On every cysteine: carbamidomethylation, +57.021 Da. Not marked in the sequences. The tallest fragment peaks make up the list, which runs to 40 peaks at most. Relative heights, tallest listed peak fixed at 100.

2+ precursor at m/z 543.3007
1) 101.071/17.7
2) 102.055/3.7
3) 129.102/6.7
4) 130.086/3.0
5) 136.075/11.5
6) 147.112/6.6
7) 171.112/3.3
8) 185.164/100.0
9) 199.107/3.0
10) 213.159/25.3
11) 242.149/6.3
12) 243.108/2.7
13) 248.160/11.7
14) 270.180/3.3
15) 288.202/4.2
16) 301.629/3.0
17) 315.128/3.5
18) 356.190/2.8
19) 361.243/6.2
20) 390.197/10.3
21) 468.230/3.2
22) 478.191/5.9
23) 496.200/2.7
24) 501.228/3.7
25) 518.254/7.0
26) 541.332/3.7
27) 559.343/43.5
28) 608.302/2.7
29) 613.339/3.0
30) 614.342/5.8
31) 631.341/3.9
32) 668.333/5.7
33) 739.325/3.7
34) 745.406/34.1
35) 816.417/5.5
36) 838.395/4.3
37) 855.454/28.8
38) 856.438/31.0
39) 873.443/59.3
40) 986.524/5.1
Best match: VLGANLQGGEK, 99%
PTMs: none | Error: -0.8 ppm | Bonds covered: 7 of 10 | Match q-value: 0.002 | Observed mass: 1084.587 Da
Peak identities: 101.071 is immonium Q, 102.055 is immonium E, 129.102 is y1-H2O, 130.086 is y1-NH3, 147.112 is y1, 171.112 is int(LG), 185.164 is a2, 213.159 is b2, 242.149 is int(LQ), 243.108 is int(GAN), 270.180 is b3, 356.190 is int(NLQ), 390.197 is y4, 501.228 is y5-NH3, 518.254 is y5, 631.341 is y6, 816.417 is y8, 873.443 is y9, 986.524 is y10

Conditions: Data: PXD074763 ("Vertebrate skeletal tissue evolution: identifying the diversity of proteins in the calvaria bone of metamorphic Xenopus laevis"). Organism of origin: Xenopus laevis. Recorded for this sample: material: calvaria bone (frontoparietal); time: stage NF60 (metamorphic tadpole). Proteolysis: trypsin. For these measurements the instrument was Q Exactive HF-X. Charge deconvolution was applied to those fragments whose charge was readable.